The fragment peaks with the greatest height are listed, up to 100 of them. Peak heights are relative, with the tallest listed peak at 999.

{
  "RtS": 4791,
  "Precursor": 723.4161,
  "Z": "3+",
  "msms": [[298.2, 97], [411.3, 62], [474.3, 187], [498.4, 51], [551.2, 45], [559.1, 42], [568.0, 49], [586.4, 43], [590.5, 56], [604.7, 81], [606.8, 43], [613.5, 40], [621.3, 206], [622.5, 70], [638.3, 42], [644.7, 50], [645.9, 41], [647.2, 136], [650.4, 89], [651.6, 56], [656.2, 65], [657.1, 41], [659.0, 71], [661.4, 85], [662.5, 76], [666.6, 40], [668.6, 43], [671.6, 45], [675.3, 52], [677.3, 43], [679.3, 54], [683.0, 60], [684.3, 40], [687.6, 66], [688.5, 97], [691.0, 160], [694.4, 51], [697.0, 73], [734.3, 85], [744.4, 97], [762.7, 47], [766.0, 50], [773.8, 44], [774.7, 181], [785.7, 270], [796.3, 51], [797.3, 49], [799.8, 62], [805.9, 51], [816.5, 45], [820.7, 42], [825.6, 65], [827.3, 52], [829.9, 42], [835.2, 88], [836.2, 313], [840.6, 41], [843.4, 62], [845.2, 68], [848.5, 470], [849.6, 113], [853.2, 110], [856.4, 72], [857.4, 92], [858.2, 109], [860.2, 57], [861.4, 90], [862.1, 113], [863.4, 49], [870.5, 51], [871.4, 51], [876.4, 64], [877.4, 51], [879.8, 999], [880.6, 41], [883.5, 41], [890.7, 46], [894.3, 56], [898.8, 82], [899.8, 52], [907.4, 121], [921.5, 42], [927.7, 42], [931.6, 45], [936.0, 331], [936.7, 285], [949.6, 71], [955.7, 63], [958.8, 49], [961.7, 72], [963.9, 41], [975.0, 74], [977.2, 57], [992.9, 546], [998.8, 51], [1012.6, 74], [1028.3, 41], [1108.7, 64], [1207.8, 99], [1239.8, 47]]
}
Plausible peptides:
1. ALLLSTYIK[Carbamidomethyl]FINLFPETK | strong
PTMs: carbamidomethylation on K9; Elemental formula: C105H166N22O27; Explained intensity: 47%; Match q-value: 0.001; Observed mass: 2167.226 Da; Order taken from the database: A1-L2, Y7-K9, P15-K18
Identified fragments: 298.2 = b3, 411.3 = b4, 474.3 = y4, 498.4 = b5, 604.7 = b10 2+, 621.3 = y5, 622.5 = y5 13C, 661.4 = b11 2+, 734.3 = y6, 744.4 = b7-H2O, 774.7 = b13 2+, 785.7 = y12 2+, 836.2 = y13 2+, 848.5 = y7, 849.6 = y7 13C, 857.4 = b8-H2O, 879.8 = y14 2+, 936.0 = y15 2+, 992.9 = y16 2+, 1108.7 = y9, 1207.8 = b10

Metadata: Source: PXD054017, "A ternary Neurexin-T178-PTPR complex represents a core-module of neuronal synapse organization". Organisms in this study: Mus musculus and Rattus norvegicus. Experimental condition: material: brain membrane fraction; treatment: affinity purification with anti-RTN4R; method: Orbitrap Elite, CID top10. The proteins had been digested by trypsin. Fragment masses are of low resolution, good to about 0.5 m/z.